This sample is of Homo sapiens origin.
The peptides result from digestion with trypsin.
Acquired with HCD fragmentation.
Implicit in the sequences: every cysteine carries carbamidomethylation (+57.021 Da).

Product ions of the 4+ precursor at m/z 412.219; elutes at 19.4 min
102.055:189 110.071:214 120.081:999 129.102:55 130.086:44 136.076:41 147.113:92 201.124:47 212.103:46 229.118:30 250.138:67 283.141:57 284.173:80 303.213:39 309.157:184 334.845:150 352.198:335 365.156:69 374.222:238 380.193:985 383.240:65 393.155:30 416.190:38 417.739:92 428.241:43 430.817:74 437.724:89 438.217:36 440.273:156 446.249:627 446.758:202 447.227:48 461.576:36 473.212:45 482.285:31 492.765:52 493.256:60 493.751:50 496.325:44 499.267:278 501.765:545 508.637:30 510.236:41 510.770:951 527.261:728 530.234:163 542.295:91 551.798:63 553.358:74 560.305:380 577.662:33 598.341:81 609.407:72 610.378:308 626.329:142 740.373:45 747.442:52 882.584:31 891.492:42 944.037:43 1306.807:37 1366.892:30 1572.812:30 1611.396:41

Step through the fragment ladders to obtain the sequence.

At charge 4+, a precursor m/z of 412.219 gives a neutral mass of 1644.847 Da.

With water plus a proton (19.018) as the starting point, the y ladder from the C-terminus reads:
y1 147.113: +128.095 = K
y2 303.213: +156.100 = R
y3 440.273: +137.060 = H
y4 553.358: +113.085 = L/I
y5 610.378: +57.020 = G
y6 747.442: +137.064 = H
y8 891.492: +144.050 = a gap (could be G + S, in either order)
Gap between the last y ion and the whole peptide (MH+): 754.36 = a stretch of undetermined residues

b ladder, starting at 1.007 for a proton, read from the N-terminus:
b? 309.157: +308.150 = a stretch of undetermined residues
b? 380.193: +71.036 = A
b? 527.261: +147.068 = F
b? 626.329: +99.068 = V

b 626.329 plus y 891.492 differs from the neutral mass plus two protons by 129.04 = E

These steps get as far as <308.150>AFVE<144.050>HGLHRK, leaving the gaps open. Mass does not tell L from I, so L stands for either.

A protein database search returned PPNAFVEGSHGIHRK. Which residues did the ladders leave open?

The gap of 308.150 is PPN, calculated 308.148.
The gap of 144.050 is GS, calculated 144.053.
Its calculated mass is 1644.848 Da, and the precursor gives 1644.847.

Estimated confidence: 99%
Peak assignments:
ion	m/z
imm E	102.055
imm H	110.071
imm F	120.081
y1-H2O	129.102
y1-NH3	130.086
y1	147.113
internal VE-CO	201.124
internal PN	212.103
internal VE	229.118
internal PNA	283.141
y2	303.213
b3	309.157
a4	352.198
y6(2+)	374.222
b4	380.193
y7(2+)	417.739
y3	440.273
y8(2+)	446.249
internal AFVE	447.227
a5	499.267
y9-H2O(2+)	501.765
b5-NH3	510.236
y9(2+)	510.770
b5	527.261
y4	553.358
y10(2+)	560.305
y5	610.378
b6	626.329
y6	747.442
y8	891.492